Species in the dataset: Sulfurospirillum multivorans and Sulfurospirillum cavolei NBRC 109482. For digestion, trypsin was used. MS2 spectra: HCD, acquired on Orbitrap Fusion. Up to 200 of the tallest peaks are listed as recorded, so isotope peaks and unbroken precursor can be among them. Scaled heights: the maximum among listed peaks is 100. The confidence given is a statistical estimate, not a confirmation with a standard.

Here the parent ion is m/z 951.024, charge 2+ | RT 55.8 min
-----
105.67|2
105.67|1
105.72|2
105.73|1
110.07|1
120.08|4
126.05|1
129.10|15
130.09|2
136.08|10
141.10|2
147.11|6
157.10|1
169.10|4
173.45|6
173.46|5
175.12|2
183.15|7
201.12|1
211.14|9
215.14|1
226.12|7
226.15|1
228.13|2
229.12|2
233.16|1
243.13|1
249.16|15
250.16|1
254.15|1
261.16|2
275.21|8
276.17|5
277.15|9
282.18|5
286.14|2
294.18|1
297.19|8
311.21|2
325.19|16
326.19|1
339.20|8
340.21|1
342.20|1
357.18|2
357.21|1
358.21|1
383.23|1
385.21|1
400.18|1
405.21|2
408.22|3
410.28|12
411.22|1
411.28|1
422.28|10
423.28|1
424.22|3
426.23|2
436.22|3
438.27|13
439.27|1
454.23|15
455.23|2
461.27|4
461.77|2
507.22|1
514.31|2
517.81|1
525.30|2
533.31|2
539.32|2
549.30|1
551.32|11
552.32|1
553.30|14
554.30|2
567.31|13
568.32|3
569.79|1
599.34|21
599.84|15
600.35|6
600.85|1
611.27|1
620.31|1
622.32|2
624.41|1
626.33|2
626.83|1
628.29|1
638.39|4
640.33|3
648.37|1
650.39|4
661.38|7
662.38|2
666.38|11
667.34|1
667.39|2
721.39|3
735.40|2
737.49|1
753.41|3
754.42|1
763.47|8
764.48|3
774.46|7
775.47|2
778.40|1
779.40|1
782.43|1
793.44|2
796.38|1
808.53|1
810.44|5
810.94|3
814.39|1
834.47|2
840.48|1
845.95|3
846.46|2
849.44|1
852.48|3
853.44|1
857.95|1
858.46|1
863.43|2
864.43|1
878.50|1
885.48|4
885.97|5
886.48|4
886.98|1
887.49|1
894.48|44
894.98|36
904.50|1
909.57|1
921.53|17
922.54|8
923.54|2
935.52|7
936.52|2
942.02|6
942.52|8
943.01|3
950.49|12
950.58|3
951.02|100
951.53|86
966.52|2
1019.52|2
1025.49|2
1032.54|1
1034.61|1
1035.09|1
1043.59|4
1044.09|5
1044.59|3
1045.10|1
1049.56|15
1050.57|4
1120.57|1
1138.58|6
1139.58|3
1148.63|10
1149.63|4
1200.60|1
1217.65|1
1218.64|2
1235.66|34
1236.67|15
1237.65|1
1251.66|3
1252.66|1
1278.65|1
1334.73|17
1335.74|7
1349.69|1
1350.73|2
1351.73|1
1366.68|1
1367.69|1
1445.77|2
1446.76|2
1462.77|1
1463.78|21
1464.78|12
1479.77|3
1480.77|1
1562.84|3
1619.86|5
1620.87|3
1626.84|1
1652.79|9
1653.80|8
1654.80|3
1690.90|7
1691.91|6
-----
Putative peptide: IPAGVEVSVNGDLVEFKK (near certain, 99%)
Matched intensity: 73%
Cleavages seen: 17 of 17
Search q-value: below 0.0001
Order not shown by the fragments: none
Ions assigned:
immonium F	120.08
y1-18	129.10
y1-17	130.09
internal PA-28	141.10
y1	147.11
internal GV	157.10
internal PA	169.10
a2	183.15
internal VE-28	201.12
b2	211.14
internal PAG	226.12
internal AGV	228.13
internal VE	229.12
y2	275.21
internal FK	276.17
b3	282.18
internal GVE	286.14
a4	311.21
internal PAGV	325.19
internal PAGV M+1	326.19
b4	339.20
b4 M+1	340.21
internal LVE	342.20
internal AGVE	357.18
internal GVEV	385.21
internal NGDL	400.18
internal EFK	405.21
a5	410.28
a5 M+1	411.28
y3	422.28
y3 M+1	423.28
b5	438.27
b5 M+1	439.27
internal PAGVE	454.23
internal PAGVE M+1	455.23
y4-18	533.31
a6	539.32
b6-18	549.30
y4	551.32
y4 M+1	552.32
internal PAGVEV	553.30
internal PAGVEV M+1	554.30
b6	567.31
b6 M+1	568.32
a7	638.39
b7-18	648.37
y5	650.39
b7	666.38
b7 M+1	667.39
b8-18	735.40
b8	753.41
b8 M+1	754.42
y6	763.47
y6 M+1	764.48
y15^2	810.44
y15^2 M+1	810.94
b9-18	834.47
y16^2	845.95
y16^2 M+1	846.46
b9	852.48
y7	878.50
y17-18^2	885.48
y17-17^2	885.97
y17^2	894.48
y17^2 M+1	894.98
y8	935.52
y8 M+1	936.52
precursor-18^2	942.02
precursor-17^2	942.52
precursor-17^2 M+1	943.01
precursor^2	951.02
precursor^2 M+1	951.53
b10	966.52
y9-17	1032.54
y9	1049.56
y9 M+1	1050.57
b12-18	1120.57
b12	1138.58
b12 M+1	1139.58
y10	1148.63
y10 M+1	1149.63
y11-18	1217.65
y11-17	1218.64
y11	1235.66
y11 M+1	1236.67
b13	1251.66
b13 M+1	1252.66
y12	1334.73
y12 M+1	1335.74
b14	1350.73
b14 M+1	1351.73
y13-18	1445.77
y13-18 M+1	1446.76
y13	1463.78
y13 M+1	1464.78
b15	1479.77
b15 M+1	1480.77
y14	1562.84
y15	1619.86
y15 M+1	1620.87
b16	1626.84
y16	1690.90
y16 M+1	1691.91